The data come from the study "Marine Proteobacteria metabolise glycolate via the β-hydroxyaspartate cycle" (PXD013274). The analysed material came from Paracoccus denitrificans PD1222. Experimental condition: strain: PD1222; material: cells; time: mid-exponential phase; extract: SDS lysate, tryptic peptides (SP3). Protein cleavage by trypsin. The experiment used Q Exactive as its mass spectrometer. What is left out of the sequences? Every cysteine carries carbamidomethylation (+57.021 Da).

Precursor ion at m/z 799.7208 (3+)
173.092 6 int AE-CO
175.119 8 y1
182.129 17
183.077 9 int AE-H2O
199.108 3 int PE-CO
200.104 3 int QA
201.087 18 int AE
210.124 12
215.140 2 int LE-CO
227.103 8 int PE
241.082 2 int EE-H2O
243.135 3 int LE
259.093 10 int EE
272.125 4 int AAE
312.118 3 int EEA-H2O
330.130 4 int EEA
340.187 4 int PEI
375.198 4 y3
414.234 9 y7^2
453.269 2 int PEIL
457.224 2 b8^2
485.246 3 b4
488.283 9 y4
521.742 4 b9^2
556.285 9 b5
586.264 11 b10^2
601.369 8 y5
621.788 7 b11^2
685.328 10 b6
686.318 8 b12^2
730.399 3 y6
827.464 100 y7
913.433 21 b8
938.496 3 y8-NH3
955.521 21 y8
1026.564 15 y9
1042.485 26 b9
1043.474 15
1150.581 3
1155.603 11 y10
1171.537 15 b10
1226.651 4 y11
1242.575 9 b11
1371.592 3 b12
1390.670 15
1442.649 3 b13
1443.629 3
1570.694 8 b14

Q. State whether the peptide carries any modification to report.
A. The answer is no.

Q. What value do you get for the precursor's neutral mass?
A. Take the m/z, subtract 1.00728, multiply what remains by 3, and you get 2396.141 Da.

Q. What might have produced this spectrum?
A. REQAAEDLEEAEAQPEILAER
ID confidence: secure, 99%